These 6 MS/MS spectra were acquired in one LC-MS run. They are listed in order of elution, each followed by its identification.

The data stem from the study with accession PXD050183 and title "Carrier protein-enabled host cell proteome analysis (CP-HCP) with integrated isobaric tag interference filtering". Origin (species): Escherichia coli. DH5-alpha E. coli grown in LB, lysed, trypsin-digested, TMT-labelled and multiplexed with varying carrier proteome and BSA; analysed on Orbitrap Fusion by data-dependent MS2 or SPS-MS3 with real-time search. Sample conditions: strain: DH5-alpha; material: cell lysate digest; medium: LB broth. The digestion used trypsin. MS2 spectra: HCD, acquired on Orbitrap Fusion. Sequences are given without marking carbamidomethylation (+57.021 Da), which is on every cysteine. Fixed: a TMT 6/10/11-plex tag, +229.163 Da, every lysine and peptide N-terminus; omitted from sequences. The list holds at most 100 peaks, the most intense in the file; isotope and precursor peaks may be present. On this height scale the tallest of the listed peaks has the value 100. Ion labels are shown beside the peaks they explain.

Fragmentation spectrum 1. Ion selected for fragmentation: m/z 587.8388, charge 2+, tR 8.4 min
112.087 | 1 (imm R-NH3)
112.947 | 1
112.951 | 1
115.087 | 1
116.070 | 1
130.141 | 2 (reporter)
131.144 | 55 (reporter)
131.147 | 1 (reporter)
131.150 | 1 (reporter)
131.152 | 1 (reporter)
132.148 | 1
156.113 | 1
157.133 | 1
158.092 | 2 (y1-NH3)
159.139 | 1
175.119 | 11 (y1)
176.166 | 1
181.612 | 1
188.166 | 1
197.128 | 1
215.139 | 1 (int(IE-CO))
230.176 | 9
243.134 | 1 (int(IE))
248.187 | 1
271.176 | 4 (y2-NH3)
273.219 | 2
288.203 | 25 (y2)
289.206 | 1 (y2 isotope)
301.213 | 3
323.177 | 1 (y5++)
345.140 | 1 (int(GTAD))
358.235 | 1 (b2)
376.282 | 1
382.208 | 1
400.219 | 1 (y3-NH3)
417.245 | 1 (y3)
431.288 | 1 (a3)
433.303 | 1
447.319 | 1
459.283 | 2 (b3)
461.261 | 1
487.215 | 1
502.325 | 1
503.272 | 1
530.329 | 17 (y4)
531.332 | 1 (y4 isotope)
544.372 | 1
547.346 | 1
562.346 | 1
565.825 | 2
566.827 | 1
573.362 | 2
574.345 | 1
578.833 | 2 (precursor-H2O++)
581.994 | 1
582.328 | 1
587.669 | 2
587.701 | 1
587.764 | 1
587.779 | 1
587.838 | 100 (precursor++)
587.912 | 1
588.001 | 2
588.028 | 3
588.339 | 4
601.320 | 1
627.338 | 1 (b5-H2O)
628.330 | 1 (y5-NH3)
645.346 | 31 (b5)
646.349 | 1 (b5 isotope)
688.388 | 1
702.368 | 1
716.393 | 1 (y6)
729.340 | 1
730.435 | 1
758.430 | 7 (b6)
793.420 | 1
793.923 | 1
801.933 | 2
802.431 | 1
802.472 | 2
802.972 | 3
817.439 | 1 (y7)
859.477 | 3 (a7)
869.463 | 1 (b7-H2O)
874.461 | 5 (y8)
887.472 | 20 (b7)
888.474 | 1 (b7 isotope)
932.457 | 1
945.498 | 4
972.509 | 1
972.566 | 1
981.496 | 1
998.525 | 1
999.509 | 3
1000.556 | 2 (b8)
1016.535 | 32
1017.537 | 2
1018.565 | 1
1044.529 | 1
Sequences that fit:
#1 AGTADIEIR	very strong
Calculated monoisotopic mass: 1173.6556 Da; Error: +6.3 ppm; Explained intensity: 74%

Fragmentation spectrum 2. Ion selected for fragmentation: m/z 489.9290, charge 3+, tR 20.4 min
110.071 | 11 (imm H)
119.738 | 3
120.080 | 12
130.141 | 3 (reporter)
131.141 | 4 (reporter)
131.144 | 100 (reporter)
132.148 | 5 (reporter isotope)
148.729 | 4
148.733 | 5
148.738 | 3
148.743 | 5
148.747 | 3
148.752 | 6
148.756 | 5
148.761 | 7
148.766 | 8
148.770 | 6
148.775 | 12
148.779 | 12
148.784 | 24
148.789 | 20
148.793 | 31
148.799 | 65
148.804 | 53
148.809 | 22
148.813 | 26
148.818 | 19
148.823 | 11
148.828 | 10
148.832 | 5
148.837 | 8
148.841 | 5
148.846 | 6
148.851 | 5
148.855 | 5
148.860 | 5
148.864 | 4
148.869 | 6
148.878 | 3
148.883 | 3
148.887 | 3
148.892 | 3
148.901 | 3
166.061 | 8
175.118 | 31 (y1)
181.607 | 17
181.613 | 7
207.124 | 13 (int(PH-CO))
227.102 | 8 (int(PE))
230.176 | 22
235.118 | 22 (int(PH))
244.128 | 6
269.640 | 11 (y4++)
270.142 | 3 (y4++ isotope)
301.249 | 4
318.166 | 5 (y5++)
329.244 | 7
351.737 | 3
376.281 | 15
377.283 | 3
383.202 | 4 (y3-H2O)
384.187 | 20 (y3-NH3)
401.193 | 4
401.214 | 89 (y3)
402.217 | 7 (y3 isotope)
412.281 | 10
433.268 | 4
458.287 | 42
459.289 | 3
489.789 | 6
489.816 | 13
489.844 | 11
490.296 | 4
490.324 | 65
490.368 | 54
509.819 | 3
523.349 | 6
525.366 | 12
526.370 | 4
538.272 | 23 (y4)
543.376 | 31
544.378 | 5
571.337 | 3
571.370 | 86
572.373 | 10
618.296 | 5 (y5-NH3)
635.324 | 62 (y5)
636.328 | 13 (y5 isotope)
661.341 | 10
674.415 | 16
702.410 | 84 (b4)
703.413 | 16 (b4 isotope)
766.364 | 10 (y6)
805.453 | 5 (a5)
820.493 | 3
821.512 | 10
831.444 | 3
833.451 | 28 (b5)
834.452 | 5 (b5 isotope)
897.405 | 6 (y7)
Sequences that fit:
#1 VT[Formyl]IMMPHPER	strong
Calculated monoisotopic mass: 1466.7577 Da; Error: +5.1 ppm; Explained intensity: 39%

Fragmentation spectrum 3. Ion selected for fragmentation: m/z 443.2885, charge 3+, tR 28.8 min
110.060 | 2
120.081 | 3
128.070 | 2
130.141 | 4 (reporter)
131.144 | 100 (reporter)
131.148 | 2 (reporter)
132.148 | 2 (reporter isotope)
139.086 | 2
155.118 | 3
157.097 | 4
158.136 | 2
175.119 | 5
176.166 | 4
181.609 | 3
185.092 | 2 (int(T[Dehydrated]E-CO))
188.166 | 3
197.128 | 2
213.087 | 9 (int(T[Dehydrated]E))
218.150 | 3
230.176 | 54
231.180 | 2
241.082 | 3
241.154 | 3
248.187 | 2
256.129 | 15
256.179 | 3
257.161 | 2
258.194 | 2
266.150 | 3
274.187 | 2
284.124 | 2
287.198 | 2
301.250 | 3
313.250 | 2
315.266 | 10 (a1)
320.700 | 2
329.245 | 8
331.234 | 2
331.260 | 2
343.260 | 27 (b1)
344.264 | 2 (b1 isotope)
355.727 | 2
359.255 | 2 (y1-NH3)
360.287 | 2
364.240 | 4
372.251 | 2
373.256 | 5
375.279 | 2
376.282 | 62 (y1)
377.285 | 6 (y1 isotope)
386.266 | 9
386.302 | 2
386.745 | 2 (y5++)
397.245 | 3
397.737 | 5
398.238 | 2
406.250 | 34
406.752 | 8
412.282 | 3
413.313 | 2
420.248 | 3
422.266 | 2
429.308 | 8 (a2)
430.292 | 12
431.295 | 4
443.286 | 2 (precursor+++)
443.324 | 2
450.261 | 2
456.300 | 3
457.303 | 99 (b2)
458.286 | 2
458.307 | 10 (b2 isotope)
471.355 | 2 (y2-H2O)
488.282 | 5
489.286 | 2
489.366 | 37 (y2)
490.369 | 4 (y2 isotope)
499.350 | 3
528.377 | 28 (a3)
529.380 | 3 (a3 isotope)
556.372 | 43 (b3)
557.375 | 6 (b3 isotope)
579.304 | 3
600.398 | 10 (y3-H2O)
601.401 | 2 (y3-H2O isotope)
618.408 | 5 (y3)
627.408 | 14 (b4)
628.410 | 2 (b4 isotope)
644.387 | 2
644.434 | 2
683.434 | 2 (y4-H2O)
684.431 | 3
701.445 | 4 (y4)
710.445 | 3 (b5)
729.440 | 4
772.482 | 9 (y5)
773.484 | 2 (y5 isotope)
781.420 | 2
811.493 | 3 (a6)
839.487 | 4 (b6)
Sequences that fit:
#1 INVAT[Dehydrated]ELK	strong
Calculated monoisotopic mass: 1326.8277 Da; Error: +12.0 ppm; Explained intensity: 65%

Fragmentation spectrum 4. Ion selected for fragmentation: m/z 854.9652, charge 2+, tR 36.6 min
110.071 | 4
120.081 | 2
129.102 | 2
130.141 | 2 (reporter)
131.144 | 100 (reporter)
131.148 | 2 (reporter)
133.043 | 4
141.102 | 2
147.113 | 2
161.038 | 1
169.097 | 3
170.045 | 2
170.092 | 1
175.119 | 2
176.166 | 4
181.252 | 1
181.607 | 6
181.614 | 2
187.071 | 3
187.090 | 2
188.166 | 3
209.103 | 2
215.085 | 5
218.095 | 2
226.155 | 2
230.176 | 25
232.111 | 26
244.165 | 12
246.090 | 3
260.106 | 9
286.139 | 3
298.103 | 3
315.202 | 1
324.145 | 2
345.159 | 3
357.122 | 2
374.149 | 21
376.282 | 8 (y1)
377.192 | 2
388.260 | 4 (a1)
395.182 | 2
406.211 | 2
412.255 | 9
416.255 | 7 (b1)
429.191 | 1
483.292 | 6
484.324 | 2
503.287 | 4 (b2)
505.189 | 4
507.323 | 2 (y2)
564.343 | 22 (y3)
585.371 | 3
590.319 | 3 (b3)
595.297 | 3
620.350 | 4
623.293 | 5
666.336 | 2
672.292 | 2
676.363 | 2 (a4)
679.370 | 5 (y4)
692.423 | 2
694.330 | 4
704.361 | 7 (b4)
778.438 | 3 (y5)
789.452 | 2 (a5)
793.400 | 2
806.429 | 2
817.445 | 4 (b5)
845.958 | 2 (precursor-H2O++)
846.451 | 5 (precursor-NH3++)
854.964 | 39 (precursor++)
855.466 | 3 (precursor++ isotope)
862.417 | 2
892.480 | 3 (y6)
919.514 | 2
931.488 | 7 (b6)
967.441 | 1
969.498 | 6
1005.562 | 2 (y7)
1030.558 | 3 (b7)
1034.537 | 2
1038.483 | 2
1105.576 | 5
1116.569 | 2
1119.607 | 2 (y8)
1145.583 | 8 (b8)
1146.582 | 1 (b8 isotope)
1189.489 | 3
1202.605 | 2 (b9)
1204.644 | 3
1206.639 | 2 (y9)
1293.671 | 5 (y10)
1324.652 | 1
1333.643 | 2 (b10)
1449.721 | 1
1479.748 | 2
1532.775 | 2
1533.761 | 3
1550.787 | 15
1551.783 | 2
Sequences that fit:
#1 WSSNLNVDGMK	very strong
Calculated monoisotopic mass: 1707.9020 Da; Error: +8.1 ppm; Explained intensity: 49%

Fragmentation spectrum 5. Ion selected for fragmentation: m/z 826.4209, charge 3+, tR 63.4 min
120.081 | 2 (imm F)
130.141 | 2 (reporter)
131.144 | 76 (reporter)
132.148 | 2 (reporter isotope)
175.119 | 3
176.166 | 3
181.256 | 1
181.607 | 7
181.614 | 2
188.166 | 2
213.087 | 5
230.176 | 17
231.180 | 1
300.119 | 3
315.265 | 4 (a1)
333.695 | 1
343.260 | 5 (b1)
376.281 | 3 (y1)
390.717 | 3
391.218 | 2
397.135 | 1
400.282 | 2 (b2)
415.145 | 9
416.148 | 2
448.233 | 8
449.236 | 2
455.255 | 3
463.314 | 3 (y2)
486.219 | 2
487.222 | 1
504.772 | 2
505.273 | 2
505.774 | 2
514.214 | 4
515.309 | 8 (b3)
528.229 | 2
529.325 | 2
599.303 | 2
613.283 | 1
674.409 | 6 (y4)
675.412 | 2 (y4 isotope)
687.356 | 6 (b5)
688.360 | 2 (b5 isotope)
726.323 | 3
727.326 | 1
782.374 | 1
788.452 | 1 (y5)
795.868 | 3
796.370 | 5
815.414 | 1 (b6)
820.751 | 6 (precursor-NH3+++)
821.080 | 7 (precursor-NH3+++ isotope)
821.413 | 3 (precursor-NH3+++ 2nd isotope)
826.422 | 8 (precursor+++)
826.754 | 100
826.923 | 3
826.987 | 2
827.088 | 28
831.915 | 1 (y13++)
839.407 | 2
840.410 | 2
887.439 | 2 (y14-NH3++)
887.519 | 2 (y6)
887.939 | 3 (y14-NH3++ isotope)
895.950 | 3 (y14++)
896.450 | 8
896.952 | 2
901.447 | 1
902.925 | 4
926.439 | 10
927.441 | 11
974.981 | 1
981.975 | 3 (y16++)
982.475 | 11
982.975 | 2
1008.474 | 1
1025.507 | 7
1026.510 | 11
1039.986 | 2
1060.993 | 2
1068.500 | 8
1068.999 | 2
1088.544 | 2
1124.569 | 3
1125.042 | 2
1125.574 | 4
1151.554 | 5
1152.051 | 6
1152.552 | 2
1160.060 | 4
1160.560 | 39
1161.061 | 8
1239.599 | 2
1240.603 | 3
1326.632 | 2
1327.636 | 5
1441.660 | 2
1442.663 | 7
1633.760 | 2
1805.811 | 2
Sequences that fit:
#1 IGDGDQFSSGFVEVNPNSK + a sodium ion in place of a proton (+21.982 Da) (site open)	strong

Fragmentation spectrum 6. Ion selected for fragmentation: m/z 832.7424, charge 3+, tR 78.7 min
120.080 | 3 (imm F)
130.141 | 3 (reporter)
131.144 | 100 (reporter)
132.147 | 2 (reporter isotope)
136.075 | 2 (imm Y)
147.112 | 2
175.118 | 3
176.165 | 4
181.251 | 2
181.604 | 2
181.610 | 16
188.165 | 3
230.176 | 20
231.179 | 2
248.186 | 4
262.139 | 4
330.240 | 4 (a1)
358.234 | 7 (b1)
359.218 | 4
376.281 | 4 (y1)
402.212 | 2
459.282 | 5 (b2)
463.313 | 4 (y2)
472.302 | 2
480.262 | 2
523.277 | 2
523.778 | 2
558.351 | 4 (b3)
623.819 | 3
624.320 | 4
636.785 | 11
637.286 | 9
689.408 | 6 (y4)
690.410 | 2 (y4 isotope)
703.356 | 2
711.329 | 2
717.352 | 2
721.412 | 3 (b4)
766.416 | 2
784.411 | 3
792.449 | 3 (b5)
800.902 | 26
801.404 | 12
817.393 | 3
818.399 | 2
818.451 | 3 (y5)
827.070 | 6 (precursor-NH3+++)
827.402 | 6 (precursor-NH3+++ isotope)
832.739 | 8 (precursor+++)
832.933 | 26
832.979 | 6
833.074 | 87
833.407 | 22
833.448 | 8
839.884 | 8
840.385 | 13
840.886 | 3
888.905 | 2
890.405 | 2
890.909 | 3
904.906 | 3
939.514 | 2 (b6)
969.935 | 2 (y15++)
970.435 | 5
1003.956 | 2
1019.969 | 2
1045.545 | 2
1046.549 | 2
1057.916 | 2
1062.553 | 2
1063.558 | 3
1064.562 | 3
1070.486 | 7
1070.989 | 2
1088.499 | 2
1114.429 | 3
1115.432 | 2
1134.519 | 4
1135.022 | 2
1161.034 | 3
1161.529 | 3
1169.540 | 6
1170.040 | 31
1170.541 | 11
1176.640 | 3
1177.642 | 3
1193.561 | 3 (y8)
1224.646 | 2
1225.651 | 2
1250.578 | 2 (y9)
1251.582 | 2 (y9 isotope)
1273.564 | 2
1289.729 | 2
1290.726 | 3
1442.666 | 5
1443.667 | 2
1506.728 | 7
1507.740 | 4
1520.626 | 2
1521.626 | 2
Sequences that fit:
#1 QTVYAFLGDGEMDEPESK and a sodium ion in place of a proton (+21.982 Da), position not fixed by the fragments	strong